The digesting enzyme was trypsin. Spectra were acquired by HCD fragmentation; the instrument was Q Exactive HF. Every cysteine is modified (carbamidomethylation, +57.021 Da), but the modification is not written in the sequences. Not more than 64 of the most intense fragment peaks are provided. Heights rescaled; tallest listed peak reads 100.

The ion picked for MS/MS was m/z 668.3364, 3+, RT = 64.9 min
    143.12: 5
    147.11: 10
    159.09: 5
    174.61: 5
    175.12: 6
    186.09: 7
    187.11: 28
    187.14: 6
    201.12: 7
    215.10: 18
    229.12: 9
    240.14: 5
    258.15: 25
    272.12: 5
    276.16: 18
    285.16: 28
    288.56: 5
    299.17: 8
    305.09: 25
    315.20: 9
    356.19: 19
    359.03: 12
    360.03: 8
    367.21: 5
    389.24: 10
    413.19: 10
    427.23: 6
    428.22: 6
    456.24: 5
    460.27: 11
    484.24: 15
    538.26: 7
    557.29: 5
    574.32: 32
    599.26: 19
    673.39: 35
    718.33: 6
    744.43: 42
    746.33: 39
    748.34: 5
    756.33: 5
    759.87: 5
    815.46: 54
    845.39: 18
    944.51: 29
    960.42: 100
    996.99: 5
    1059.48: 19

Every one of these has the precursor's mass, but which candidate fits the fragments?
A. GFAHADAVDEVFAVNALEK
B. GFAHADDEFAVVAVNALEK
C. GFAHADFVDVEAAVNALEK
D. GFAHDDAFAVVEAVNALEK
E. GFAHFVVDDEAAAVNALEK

Selected: C, GFAHADFVDVEAAVNALEK.

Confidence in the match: 99%
Assigned peaks: 960.42 = b9 | 815.46 = y8 | 744.43 = y7 | 746.33 = b7 | 673.39 = y6 | 574.32 = y5 | 944.51 = y9 | 285.16 = internal-AVN | 187.11 = internal-VD-CO | 258.15 = y2-H2O | 599.26 = b6 | 1059.48 = b10 | 356.19 = internal-AAVN | 845.39 = b8 | 215.10 = internal-VD | 276.16 = y2 | 484.24 = b5 | 460.27 = y4 | 413.19 = b4 | 389.24 = y3 | 147.11 = y1 | 229.12 = internal-VE | 299.17 = internal-NAL | 201.12 = internal-VE-CO | 186.09 = internal-NA | 428.22 = internal-NALE | 718.33 = a7 | 557.29 = y5-NH3 | 456.24 = a5 | 272.12 = internal-EAA